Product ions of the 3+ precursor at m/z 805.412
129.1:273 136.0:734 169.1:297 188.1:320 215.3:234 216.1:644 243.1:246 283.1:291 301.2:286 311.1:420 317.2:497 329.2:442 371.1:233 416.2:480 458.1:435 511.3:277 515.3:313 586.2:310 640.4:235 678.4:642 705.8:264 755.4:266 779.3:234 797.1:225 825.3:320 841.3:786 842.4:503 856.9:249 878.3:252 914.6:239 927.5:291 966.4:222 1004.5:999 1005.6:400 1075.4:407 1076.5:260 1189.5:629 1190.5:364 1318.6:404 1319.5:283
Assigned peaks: y1-H2O (129.1) | Imm-Y (136.0) | a2 (188.1) | b2 (216.1) | y2-NH3 (243.1) | a3 (301.2) | b3-H2O (311.1) | y3 (317.2) | b3 (329.2) | y4 (416.2) | b4 (458.1) | y5 (515.3) | b5 (586.2) | y6 (678.4) | b13++ (705.8) | y7 (841.3) | y7 isotope (842.4) | b9-NH3 (966.4) | y8 (1004.5) | y8 isotope (1005.6) | y9 (1075.4) | y9 isotope (1076.5) | y10 (1189.5) | y10 isotope (1190.5) | y11 (1318.6) | y11 isotope (1319.5)
Peptide matches:
* NTLEQPVSNLENAYYYVVGLK (high)
Modified residues: none; Calculated mass: 2413.2165 Da; Matched intensity: 76%; Cleavages seen: 13 of 20; Protein: Dolichyl-diphosphooligosaccharide--protein glycosyltransferase subunit 2 (rpn2.L, A0A8J0U5P7); Protein positions: 45-65; Taxon: Xenopus laevis; Precursor neutral mass: 2413.214 Da; Residues the ladder does not order: N1-T2, P6-L10, G19-K21

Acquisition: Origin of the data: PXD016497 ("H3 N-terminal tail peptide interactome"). Species sampled: Xenopus laevis. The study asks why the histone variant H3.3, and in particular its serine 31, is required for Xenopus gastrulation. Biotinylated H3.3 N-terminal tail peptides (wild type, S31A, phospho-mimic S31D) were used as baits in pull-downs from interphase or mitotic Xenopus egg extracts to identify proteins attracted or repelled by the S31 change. Streptavidin beads carrying biotinylated H3.3 tail peptides incubated with interphase or mitotic egg extracts, washed, on-bead trypsin/LysC digestion, C18 StageTip desalting; RSLCnano nanoLC coupled to an Orbitrap Fusion Tribrid; Sequest HF search (Proteome Discoverer). Digestion was done with trypsin. Fragmented by HCD. Fragment tolerance: 0.5 m/z.